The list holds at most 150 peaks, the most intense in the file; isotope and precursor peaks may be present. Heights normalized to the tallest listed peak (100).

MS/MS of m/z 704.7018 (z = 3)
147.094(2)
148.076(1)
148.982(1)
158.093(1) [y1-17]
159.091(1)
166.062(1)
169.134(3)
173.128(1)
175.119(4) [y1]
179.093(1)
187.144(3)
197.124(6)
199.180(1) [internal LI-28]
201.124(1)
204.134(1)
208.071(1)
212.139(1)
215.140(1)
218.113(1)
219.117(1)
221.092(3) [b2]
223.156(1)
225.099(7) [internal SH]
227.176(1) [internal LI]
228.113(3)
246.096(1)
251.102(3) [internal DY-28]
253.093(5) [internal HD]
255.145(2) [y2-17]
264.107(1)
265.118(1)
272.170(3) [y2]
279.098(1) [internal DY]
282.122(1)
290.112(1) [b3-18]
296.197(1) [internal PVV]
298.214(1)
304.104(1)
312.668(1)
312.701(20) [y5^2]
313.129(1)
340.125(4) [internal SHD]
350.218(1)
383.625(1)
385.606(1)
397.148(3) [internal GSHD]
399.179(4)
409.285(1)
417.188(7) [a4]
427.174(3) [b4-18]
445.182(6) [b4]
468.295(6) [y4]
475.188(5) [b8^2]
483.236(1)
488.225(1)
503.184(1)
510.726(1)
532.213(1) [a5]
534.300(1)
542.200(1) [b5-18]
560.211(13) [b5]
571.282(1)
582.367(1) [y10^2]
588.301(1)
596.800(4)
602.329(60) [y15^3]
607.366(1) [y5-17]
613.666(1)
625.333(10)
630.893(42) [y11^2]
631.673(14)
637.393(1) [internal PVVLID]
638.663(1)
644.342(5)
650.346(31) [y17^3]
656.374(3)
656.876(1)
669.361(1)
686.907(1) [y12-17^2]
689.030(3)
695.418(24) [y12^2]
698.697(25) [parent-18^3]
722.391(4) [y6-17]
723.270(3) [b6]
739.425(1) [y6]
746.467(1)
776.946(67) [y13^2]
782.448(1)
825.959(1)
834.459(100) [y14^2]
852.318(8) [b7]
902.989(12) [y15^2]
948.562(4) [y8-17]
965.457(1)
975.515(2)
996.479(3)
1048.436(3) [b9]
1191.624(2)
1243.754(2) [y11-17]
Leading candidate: YGSHDYEPVVLIDRPVPR, very strong
Modifications: none | Elemental formula: C96H146N26O28 | Mass error: +1.7 ppm | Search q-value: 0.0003 | Measured neutral mass: 2111.084 Da

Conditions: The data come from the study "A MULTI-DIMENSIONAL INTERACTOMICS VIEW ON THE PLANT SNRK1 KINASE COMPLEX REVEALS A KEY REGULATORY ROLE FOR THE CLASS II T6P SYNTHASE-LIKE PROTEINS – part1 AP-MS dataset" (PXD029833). Material from Arabidopsis thaliana was analysed. The protein sample was treated with trypsin for digestion.